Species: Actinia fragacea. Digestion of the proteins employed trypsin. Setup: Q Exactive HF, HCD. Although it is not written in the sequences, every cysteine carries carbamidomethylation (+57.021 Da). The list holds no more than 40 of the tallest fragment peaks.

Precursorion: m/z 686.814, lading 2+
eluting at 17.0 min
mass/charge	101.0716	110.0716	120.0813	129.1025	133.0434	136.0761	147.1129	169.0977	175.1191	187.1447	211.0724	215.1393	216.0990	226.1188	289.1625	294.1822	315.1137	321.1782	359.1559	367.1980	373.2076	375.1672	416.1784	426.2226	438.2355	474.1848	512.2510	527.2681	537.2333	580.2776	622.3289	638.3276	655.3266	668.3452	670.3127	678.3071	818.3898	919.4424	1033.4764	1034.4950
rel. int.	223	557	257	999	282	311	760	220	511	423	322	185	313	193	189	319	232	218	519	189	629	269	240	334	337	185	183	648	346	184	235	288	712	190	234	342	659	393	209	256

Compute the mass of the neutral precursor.
Neutral mass = 2 × (m/z − 1.00728) = 1371.613 Da.

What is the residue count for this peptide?
11 residues.

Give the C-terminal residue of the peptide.
That is arginine (R).

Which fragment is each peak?
  175.1191 y1
  289.1625 y2
  426.2226 y3
  527.2681 y4
  655.3266 y5
  818.3898 y6
  919.4424 y7
  1033.4764 y8
  537.2333 b5-H2O
  678.3071 precursor-NH3^2
  101.0716 imm Q
  110.0716 imm H
  136.0761 imm Y

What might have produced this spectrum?
* (pyro)-QEVNTYQTHNR 99%